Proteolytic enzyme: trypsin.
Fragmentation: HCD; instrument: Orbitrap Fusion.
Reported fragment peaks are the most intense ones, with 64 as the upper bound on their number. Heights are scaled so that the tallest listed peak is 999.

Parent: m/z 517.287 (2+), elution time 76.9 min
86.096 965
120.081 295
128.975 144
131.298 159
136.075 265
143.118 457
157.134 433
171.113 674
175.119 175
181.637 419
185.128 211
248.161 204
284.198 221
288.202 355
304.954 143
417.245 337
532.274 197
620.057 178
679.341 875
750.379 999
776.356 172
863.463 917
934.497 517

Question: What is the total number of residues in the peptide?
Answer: 9 residues.

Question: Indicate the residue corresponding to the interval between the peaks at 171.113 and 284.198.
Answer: The interval measures 113.085 and matches leucine or isoleucine (L/I), residue mass 113.084.

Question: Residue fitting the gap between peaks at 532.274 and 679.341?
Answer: Observed 147.067, residue mass 147.068, matched to phenylalanine (F).

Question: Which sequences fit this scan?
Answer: VALAFDEIR (firm)

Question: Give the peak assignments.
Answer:
86.10 imm(L/I)
120.08 imm(F)
143.12 a2+
157.13 AL-CO internal
171.11 b2+
175.12 y1+
185.13 AL internal
284.20 b3+
288.20 y2+
417.25 y3+
532.27 y4+
679.34 y5+
750.38 y6+
863.46 y7+
934.50 y8+

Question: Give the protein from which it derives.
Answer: Uncharacterized protein (C24_LOCUS18409, A0A5S9XU78), residues 181 to 189 (shared; other genes: 3).